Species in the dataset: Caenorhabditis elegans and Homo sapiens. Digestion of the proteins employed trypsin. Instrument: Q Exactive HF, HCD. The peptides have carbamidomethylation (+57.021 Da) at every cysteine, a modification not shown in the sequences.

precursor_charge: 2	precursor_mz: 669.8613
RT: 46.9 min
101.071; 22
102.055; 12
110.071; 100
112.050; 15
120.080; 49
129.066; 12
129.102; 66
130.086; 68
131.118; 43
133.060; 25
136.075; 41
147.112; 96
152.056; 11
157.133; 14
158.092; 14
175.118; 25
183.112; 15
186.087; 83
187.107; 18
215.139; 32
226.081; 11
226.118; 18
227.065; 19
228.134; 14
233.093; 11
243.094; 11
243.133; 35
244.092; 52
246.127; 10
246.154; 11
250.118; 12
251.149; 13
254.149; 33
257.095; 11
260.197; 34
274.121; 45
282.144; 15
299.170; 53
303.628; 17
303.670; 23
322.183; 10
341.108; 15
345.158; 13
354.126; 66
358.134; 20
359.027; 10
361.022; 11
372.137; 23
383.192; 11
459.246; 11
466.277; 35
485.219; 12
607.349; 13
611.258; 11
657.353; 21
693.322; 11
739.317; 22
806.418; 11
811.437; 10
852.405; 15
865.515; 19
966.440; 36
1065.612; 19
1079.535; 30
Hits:
1. LCAEHQINLIK (99%)
Elemental formula: C58H99N17O17S; Monoisotopic mass: 1337.7126 Da; Error: -3.4 ppm; Bonds covered: 9 of 10; Protein's organism: Homo sapiens; Order not fixed by the main ion series: L1-C2
What each peak is: y1 (147.11), y2 (260.20), y7 (865.52), y9 (1065.61), b2 (274.12), b3 (345.16), b5 (611.26), b6 (739.32), b7 (852.41), b8 (966.44), b9 (1079.54), y1-H2O (129.10), y1-NH3 (130.09), a2 (246.13), imm(Q) (101.07), imm(E) (102.06), imm(H) (110.07)